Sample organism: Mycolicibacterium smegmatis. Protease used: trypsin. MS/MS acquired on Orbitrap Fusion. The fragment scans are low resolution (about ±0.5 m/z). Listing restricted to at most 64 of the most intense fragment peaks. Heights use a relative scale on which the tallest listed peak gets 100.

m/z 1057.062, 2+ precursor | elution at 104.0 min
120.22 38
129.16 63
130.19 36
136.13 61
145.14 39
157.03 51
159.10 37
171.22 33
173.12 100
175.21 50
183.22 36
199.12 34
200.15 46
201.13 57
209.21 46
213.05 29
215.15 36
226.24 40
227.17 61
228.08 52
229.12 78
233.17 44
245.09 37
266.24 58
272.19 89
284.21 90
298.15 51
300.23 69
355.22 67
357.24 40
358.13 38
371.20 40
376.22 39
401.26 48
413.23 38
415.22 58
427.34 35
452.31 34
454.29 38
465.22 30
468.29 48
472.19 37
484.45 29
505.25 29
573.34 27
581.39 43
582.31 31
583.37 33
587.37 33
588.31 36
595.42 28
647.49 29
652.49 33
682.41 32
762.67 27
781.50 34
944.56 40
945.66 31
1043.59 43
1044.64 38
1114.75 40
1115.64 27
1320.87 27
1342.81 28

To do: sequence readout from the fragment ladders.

The neutral mass calculated from the precursor m/z 1057.062 and charge 2+ is 2112.109 Da.

With water plus a proton (19.018) as the starting point, the y ladder from the C-terminus reads:
y2 284.21: +265.19 = perhaps H + K/Q (order unknown)
y3 355.22: +71.01 = A
y4 468.29: +113.07 = L/I
y5 581.39: +113.10 = L/I
y6 652.49: +71.10 = A
y7 781.50: +129.01 = E
y8 944.56: +163.06 = Y
y9 1043.59: +99.03 = V
y10 1114.75: +71.16 = A
y12 1342.81: +228.06 = perhaps D + L/I, or E + V, or M + P, or N + N (order unknown)
The last y ion falls 770.31 short of MH+, which corresponds to a gap (residues unknown)

b series, reading in from the N-terminus, initial value a proton (1.007):
b2 173.12: +172.11 = perhaps A + T, or D + G (order unknown)
b3 272.19: +99.07 = V
b4 401.26: +129.07 = E
b5 472.19: +70.93 = A
b6 587.37: +115.18 = D

The complement of y 1342.81 lies 183.94 from b 587.37: perhaps A + L/I, or P + S (order unknown)

What the steps support is [172.11]VEAD[183.94][228.06]AVYEALLA[265.19]; they leave the rest open. Mass does not tell L from I, so L stands for either.

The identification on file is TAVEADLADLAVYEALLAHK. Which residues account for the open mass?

- TA: calculated 172.085, observed 172.11
- LA: calculated 184.121, observed 183.94
- DL: calculated 228.111, observed 228.06
- HK: calculated 265.154, observed 265.19
The whole peptide comes to 2112.110 Da, against 2112.109 measured.

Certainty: very strong
Labelled peaks:
y(2): 284.21
y(3): 355.22
y(4): 468.29
y(5): 581.39
y(6): 652.49
y(7): 781.50
y(8): 944.56
y(9): 1043.59
y(10): 1114.75
y(12): 1342.81
b(2): 173.12
b(3): 272.19
b(4): 401.26
b(5): 472.19
b(6): 587.37
y(1)-H2O: 129.16
b(5)-H2O: 454.29
b(7)-H2O: 682.41
a(2): 145.14
Y immonium: 136.13
y(10) iso1: 1115.64